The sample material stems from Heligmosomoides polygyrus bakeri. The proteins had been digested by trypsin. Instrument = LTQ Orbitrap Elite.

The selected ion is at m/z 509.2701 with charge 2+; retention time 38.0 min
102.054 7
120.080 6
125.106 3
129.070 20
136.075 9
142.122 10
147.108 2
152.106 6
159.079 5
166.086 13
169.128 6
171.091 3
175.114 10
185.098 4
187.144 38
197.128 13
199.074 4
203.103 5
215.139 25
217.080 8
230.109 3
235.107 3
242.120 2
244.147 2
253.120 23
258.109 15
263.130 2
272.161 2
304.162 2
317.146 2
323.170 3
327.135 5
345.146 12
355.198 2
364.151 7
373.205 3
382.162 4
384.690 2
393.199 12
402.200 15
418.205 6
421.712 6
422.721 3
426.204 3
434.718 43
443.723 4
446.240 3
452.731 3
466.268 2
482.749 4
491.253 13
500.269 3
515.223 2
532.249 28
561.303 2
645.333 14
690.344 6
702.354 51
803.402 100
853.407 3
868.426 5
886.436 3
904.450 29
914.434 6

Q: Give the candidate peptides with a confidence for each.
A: {"LTTGLNNER": 0.99}

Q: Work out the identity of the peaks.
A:
102.054 E immonium
187.144 a2
197.128 b2-H2O
203.103 internal TT
215.139 b2
272.161 internal TGL
304.162 y2
323.170 y5(2+)
355.198 b4-H2O
373.205 b4
393.199 y7-H2O(2+)
402.200 y7(2+)
418.205 y3
443.723 y8-H2O(2+)
452.731 y8(2+)
500.269 parent-H2O(2+)
515.223 y4-NH3
532.249 y4
645.333 y5
702.354 y6
803.402 y7
886.436 y8-H2O
904.450 y8